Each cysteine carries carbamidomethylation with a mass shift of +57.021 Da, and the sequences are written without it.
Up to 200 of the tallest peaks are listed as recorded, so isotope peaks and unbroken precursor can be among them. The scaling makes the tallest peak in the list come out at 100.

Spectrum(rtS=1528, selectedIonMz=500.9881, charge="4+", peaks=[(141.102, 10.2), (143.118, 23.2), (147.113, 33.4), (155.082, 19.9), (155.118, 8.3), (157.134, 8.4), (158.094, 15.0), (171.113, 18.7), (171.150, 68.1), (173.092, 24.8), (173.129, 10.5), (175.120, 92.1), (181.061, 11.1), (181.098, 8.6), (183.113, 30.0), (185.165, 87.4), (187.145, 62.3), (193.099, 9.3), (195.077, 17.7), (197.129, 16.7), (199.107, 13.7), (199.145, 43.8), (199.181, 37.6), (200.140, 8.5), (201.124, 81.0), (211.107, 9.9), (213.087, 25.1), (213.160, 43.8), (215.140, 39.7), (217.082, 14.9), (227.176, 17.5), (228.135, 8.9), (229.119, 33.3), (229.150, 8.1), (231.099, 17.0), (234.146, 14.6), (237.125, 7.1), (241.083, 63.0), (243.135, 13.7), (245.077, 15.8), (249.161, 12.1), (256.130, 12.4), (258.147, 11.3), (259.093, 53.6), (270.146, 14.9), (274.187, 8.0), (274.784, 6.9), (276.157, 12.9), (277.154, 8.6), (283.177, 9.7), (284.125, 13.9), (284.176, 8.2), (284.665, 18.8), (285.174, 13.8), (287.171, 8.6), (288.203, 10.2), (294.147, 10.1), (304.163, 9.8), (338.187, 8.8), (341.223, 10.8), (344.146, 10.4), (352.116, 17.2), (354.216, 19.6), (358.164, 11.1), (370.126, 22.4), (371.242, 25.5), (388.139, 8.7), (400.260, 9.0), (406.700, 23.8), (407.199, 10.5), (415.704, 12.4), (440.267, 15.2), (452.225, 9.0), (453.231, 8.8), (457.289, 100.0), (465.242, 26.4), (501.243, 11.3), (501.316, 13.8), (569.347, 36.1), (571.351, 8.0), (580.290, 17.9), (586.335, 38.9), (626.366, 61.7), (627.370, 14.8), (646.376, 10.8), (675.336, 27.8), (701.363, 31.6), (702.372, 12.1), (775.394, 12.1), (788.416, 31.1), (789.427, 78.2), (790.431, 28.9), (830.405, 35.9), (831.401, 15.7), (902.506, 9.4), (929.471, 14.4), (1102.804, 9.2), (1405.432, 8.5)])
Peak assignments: 175.120 = y1, 457.289 = y4, 229.150 = y4(2+), 586.335 = y5, 701.363 = y6, 830.405 = y7, 415.704 = y7(2+), 929.471 = y8, 465.242 = y8(2+), 199.145 = b2, 158.094 = y1-NH3, 440.267 = y4-NH3, 284.665 = y5-H2O(2+), 406.700 = y7-H2O(2+), 171.150 = a2, 283.177 = int(PGK), 284.125 = int(EPG), 344.146 = int(VED), 358.164 = int(VEE), 370.126 = int(EEE-H2O), 388.139 = int(EEE), 407.199 = y7-H2O(2+) 13C, 702.372 = y6 13C, 831.401 = y7 13C
Interpretation: VVEEEEEEVVEDEPGKR (confidence 90%)
PTMs: none | Calculated mass: 1999.9222 Da | Precursor error: +0.5 ppm | Bond coverage: 7 of 16 | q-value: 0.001 | Precursor neutral mass: 1999.923 Da | Stretches of unproven order: E3-V9, P14-K16

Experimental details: Protease for the digest: trypsin. The fragmentation method was HCD.